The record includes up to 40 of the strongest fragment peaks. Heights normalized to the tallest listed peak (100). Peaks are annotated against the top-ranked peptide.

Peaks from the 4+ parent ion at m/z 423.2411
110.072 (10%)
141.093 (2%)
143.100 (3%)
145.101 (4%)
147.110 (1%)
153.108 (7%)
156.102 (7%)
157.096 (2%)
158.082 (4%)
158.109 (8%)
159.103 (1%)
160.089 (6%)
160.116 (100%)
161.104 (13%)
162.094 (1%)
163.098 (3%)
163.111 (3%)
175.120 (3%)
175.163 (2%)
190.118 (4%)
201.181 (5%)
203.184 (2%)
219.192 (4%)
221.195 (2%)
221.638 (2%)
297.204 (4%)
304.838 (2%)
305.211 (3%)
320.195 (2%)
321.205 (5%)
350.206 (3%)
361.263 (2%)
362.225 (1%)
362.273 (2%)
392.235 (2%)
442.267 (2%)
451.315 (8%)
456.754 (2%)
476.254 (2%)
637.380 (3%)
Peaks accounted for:
451.315 → y1
637.380 → y3
442.267 → b1
221.638 → b1++
110.072 → immonium H
305.211 → intact tag
Interpretation: (+304.21)-HLM(+15.99)THLGEK(+304.21), fairly high
Calculated mass: 1688.9493 Da; Precursor mass error: -8.3 ppm; Explained intensity: 12%; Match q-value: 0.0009; Taxon: Penaeus vannamei

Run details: Species sampled: Penaeus vannamei. The sample: material: hepatopancreas; treatment: white spot syndrome virus infection; time: 12 h post infection. The peptides result from digestion with trypsin. MS instrument: Q Exactive HF.